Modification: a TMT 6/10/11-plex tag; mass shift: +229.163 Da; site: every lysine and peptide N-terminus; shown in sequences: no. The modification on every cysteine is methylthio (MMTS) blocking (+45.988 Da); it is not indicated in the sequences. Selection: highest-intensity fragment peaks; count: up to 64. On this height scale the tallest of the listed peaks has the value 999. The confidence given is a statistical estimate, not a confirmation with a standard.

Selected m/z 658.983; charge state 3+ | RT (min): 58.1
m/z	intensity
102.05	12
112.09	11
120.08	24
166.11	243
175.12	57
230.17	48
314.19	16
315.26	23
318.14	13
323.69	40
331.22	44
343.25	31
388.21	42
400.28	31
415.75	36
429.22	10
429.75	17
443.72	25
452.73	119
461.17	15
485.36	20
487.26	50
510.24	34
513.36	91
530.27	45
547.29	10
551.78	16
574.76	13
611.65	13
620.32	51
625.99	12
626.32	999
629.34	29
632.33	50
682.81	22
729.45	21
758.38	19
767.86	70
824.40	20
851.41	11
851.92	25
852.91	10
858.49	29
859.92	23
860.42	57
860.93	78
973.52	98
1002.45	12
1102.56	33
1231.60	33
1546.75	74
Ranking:
1. LVHS[Phospho]NLEEDPEEVR [0.99]
Modifications: phosphorylation on S4; Molecular formula: C78[13C]4H133N21[15N]O32P; Intensity explained: 48%; Bonds covered: 6 of 13; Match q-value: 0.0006; Species: Mus musculus; Precursor neutral mass: 1973.927 Da
Matched peaks: {"102.05": "imm(E)", "112.09": "imm(R-NH3)", "175.12": "y1", "315.26": "a1", "343.25": "b1", "487.26": "b6++", "551.78": "b7++", "626.32": "p-H3PO4+++", "629.34": "y5", "973.52": "b6", "1002.45": "y8", "1102.56": "b7", "1231.60": "b8"}

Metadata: Derived from Mus musculus. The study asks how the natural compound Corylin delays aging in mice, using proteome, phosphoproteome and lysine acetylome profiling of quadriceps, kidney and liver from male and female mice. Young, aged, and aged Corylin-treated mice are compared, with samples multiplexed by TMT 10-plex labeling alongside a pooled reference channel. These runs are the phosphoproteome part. Experimental condition: strain: C57BL/6J; material: quadriceps muscle; extract: TiO2 phosphopeptide enrichment (acetyl-lysine flow-through); sex: female; mixed groups: young, aged, aged + Corylin, pooled reference. The proteins had been digested by trypsin. Measured on Orbitrap Fusion Lumos.